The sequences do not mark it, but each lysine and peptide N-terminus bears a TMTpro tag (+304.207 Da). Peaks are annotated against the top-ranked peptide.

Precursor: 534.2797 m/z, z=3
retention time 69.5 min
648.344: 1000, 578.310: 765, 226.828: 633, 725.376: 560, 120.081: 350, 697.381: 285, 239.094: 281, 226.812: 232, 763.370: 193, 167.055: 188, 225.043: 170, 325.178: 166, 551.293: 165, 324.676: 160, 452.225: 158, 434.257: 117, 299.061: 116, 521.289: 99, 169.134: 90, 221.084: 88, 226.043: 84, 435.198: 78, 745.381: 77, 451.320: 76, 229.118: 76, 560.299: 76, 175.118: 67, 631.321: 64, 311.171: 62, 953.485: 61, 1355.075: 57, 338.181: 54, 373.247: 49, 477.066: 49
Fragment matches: 175.118 = y1 +R, 338.181 = y2 +Y, 452.225 = y3 +N, 551.293 = y4 +V, 648.344 = y5 +P, 324.676 = y5^2+, 763.370 = y6 +D, 434.257 = b1 +Q[+0.9840], 521.289 = b2 +S, 578.310 = b3 +G, 725.376 = b4 +F, 953.485 = b6 +LD, 435.198 = y3-17, 631.321 = y5-17, 560.299 = b3-18, 697.381 = a4, 229.118 = int LD, 311.171 = int PVN, 120.081 = immonium F
First choice: Q[+0.9840]SGFLDPVNYR
Confidence: 0.99
Modified residues: deamidation on Q1
Chemical formula: C66[13C]7H110N16[15N]2O22
Monoisotopic mass: 1599.8218 Da
Error: -2.8 ppm
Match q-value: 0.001
Neutral mass: 1599.817 Da

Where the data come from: The proteins had been digested by trypsin. MS/MS acquired on Orbitrap Fusion Lumos.